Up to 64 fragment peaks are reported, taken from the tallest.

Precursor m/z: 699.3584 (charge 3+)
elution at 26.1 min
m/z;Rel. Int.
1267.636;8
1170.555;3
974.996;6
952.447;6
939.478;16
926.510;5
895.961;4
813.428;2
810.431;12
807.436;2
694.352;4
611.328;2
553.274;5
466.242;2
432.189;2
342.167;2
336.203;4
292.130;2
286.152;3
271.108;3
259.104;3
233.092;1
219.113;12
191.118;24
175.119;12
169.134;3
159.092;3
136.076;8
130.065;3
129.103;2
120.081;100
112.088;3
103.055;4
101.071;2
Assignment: FASGNPVRPEDIIFSYQR [0.99]
Mods: none
Formula: C95H142N26O28
Calculated monoisotopic mass: 2095.0487 Da
Share of listed intensity explained: 86%
Backbone bonds with an ion: 10 of 17
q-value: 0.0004
Observed mass: 2095.053 Da
Order not fixed by the main ion series: G4-N5, P6-R8, P9-D11, I13-F14, Y16-Q17
Ions assigned: 120.081 (imm(F)), 191.118 (a2), 939.478 (y16++), 810.431 (y13++), 175.119 (y1), 219.113 (b2), 1267.636 (y10), 136.076 (imm(Y)), 974.996 (y17++), 926.510 (y7), 553.274 (y4), 895.961 (y15++), 694.352 (internal PVRPED), 259.104 (internal SGN), 112.088 (imm(R-NH3)), 286.152 (y2-NH3), 1170.555 (b11), 813.428 (y6), 101.071 (imm(Q)), 466.242 (y3), 292.130 (internal YQ)

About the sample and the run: The digesting enzyme was trypsin. Measured on Q Exactive.